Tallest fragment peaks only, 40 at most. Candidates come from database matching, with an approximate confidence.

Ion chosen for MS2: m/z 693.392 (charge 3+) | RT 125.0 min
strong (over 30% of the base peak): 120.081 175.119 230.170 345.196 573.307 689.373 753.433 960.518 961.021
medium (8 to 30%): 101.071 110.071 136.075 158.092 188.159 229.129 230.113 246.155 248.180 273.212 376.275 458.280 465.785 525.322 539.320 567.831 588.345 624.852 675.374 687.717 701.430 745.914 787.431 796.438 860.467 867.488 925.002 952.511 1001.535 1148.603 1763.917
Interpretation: (tmt)-DIDK(tmt)FGNEITQLAR (prob. 99%)
PTMs: a TMT 6/10/11-plex tag on the N-terminus and a TMT 6/10/11-plex tag on K4; Molecular formula: C86[13C]8H154N22[15N]2O28; Calculated monoisotopic mass: 2077.1573 Da; Explained intensity: 76%; Bond coverage: 13 of 13; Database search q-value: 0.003; Protein: Nuclear protein localization protein 4 homolog (Nploc4, P60670); Taxon: Mus musculus; Measured neutral mass: 2077.154 Da; Order not shown by the fragments: none
Annotation: Imm-Q at 101.07 | Imm-F at 120.08 | y1-NH3 at 158.09 | y1 at 175.12 | y2-NH3 at 229.13 | internal TQ at 230.11 | cleaved tag at 230.17 | y2 at 246.16 | b1 at 345.20 | b2 at 458.28 | b4²⁺ at 465.79 | b5²⁺ at 539.32 | b6²⁺ at 567.83 | b3 at 573.31 | y5 at 588.35 | b7²⁺ at 624.85 | precursor-NH3³⁺ at 687.72 | b8²⁺ at 689.37 | y6 at 701.43 | b9²⁺ at 745.91 | y11²⁺ at 753.43 | b10-H2O²⁺ at 787.43 | b10²⁺ at 796.44 | b11²⁺ at 860.47 | y13²⁺ at 867.49 | y9 at 1001.54 | y10 at 1148.60

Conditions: Sample from Mus musculus. Experimental condition: material: primary lung fibroblasts; tmt channels: control, hypoosmotic, hyperosmotic, low temperature, high temperature (duplicates) mixed in one run. Proteolysis was carried out with trypsin. Acquisition details: instrument Q Exactive, fragmentation HCD.